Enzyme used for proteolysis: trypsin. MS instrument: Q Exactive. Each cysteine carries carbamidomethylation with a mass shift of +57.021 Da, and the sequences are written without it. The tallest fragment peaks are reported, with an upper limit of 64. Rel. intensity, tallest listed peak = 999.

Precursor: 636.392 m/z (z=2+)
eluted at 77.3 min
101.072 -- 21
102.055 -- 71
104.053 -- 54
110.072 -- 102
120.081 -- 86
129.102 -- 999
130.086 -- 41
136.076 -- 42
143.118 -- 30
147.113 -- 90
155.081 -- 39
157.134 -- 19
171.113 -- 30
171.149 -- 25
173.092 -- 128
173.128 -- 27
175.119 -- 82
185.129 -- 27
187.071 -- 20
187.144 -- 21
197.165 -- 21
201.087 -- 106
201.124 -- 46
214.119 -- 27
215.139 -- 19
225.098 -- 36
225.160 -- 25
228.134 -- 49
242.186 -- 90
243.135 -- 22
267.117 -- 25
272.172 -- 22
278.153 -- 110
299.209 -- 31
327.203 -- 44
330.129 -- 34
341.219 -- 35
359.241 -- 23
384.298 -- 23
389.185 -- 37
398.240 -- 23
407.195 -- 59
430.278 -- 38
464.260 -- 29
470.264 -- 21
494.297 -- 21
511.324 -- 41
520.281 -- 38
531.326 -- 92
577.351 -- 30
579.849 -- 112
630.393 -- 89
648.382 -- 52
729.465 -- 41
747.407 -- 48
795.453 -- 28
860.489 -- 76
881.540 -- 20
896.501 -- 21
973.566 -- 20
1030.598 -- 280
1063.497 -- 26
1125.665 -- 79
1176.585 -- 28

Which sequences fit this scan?
LKGLINLIEMK (prob. 0.99)

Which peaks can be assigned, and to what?
147.113 → y1
278.153 → y2
407.195 → y3
520.281 → y4
747.407 → y6
860.489 → y7
973.566 → y8
1030.598 → y9
579.849 → y10++
242.186 → b2
299.209 → b3
1125.665 → b10
129.102 → y1-H2O
130.086 → y1-NH3
389.185 → y3-H2O
225.160 → b2-NH3
341.219 → int(LIN)
398.240 → int(GLIN)
470.264 → int(NLIE)
102.055 → imm(E)
104.053 → imm(M)
Probably co-isolated: AEELLSHPDALVVTAALR, charge 3, m/z 635.69; its peaks: y1 175.119, b2 201.087, b3 330.129, y3 359.241, y4 430.278, y5 531.326, y6 630.393, y7 729.465, b11 1176.585